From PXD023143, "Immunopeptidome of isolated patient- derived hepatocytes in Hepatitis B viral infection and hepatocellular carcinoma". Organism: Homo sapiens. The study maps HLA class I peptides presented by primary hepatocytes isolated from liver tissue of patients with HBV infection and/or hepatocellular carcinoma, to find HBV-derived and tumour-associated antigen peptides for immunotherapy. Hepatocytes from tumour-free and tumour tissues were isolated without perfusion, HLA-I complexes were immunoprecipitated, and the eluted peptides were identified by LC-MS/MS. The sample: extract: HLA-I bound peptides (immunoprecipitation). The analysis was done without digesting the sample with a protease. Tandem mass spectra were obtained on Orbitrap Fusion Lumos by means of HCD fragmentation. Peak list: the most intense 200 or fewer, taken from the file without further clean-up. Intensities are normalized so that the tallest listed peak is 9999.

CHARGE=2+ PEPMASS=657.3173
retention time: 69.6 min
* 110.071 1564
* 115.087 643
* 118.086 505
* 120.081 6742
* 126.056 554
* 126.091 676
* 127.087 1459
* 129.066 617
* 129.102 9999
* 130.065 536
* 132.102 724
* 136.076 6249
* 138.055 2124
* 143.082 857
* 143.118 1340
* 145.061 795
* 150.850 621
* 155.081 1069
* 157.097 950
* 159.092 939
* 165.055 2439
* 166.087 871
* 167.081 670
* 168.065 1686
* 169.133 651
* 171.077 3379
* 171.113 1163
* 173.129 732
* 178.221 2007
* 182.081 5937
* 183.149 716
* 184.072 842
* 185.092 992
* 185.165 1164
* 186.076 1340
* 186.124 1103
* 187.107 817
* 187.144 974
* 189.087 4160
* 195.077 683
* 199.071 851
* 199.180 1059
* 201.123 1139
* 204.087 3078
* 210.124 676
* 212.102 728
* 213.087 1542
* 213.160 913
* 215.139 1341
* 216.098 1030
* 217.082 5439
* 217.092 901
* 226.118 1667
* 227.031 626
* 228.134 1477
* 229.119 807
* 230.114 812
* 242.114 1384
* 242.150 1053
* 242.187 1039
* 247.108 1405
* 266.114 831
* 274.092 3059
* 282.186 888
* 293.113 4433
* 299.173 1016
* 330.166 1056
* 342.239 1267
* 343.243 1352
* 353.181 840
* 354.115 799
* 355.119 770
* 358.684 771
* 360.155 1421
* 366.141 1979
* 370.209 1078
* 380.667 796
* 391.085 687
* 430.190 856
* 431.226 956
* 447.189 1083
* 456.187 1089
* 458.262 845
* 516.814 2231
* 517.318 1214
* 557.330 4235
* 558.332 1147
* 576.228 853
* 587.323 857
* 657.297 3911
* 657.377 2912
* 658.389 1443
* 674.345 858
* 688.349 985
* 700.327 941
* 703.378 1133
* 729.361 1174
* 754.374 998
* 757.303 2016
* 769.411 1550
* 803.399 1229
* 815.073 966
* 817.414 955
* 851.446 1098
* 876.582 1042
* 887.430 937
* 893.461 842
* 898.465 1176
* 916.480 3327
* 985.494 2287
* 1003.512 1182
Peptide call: TDIKVPDFSEY (confidence 0.99)
Modifications: none; Molecular formula: C60H88N12O21; Calculated mass: 1312.6187 Da; Precursor error: +1.0 ppm; Share of listed intensity explained: 33%; Precursor neutral mass: 1312.620 Da; Stretches of unproven order: T1-D2, P6-D7
Assigned peaks: 120.081: immonium F | 136.076: immonium Y | 182.081: y1 | 189.087: a2 | 199.071: b2-H2O | 217.082: b2 | 293.113: y2-H2O | 330.166: b3 | 360.155: PDF internal | 447.189: PDFS internal | 458.262: b4 | 557.330: b5 | 558.332: b5 13C | 576.228: PDFSE internal | 757.303: y6 | 769.411: b7 | 898.465: b8-H2O | 916.480: b8 | 985.494: b9-H2O | 1003.512: b9